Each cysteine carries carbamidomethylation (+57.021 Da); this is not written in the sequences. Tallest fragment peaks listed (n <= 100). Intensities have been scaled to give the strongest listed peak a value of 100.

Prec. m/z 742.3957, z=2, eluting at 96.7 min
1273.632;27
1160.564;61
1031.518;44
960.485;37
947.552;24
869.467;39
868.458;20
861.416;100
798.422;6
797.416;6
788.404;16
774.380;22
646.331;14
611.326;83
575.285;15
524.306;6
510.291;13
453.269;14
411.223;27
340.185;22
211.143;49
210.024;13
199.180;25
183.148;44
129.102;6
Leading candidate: LPIEAVSQASANQR
Estimated probability: 99%
Calculated monoisotopic mass: 1482.7791 Da; Mass error: -1.5 ppm; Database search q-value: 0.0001; Taxon: Pseudomonas putida; Neutral mass: 1482.777 Da
Peak labels:
575.285: y5
646.331: y6
774.380: y7
861.416: y8
960.485: y9
1031.518: y10
1160.564: y11
1273.632: y12
211.143: b2
453.269: b4
524.306: b5
183.148: a2
340.185: internal PIE
411.223: internal PIEA
510.291: internal PIEAV

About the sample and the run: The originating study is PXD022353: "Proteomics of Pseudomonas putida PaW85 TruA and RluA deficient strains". The sample is from Pseudomonas putida KT2440. Experimental condition: strain: PaW85 (KT2440 isogenic); material: whole cells; genotype: truA deletion; medium: M9 glucose + casamino acids; time: mid-log phase. The protease here was trypsin. The mass spectrometer used for acquisition was LTQ Orbitrap XL.